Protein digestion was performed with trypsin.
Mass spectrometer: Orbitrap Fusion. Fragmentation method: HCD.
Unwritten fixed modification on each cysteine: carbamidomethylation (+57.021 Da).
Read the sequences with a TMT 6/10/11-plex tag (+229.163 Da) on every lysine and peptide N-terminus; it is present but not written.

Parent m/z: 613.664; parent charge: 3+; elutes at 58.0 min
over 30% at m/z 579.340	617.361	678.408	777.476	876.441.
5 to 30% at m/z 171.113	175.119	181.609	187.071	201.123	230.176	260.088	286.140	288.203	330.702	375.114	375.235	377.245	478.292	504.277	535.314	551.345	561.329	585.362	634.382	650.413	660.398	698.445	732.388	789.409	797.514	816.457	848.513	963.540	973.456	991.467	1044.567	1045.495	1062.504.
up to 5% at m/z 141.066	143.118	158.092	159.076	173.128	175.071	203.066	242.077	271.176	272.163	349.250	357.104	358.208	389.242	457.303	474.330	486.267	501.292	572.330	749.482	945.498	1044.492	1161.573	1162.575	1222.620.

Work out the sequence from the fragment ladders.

With m/z 613.664 and charge 3+, the precursor has a neutral mass of 1837.970 Da.

With water plus a proton (19.018) as the starting point, the y ladder from the C-terminus reads:
y1 175.119: +156.101 = R
y2 288.203: +113.084 = L/I
y3 375.235: +87.032 = S
y4 504.277: +129.042 = E
y5 617.361: +113.084 = L/I
y6 732.388: +115.027 = D
y7 789.409: +57.021 = G
y8 876.441: +87.032 = S
y9 991.467: +115.026 = D
y10 1062.504: +71.037 = A
y11 1161.573: +99.069 = V
From the last y ion up to MH+: 677.40 = an open gap

Stepping through the b ions from the N-terminus, beginning from a proton (1.007):
b? 678.408: +677.401 = an open gap
b? 777.476: +99.068 = V
b? 848.513: +71.037 = A
b? 963.540: +115.027 = D
b? 1222.620: +259.080 = a gap that fits C(+57.02) + V, or M + Q (order open)

Sequence with mass gaps: [677.401 Da]VADSGDLESLR. L is written for L/I.

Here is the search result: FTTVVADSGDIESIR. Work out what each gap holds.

677.401 = (+229.16)-FTTV (calculated 677.395)
Peptide mass: 1837.962 Da (calculated).

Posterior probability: 0.99
Fragment assignments:
- int(VA-CO), 143.118
- y1-NH3, 158.092
- int(AD-CO), 159.076
- int(VA), 171.113
- int(TV-CO), 173.128
- int(DS-CO), 175.071
- y1, 175.119
- int(AD), 187.071
- int(TV), 201.123
- int(DS), 203.066
- int(DSG-H2O), 242.077
- int(DSG), 260.088
- y2-NH3, 271.176
- int(VAD), 286.140
- y2, 288.203
- y3-NH3, 358.208
- int(DSGD), 375.114
- y3, 375.235
- y4-H2O, 486.267
- y4, 504.277
- y5, 617.361
- b4-H2O, 660.398
- b4, 678.408
- y6, 732.388
- b5, 777.476
- y7, 789.409
- b6, 848.513
- y8, 876.441
- b7, 963.540
- y9-H2O, 973.456
- y9, 991.467
- y10-H2O, 1044.492
- y10-H2O M+1, 1045.495
- y10, 1062.504
- y11, 1161.573
- y11 M+1, 1162.575
- b10, 1222.620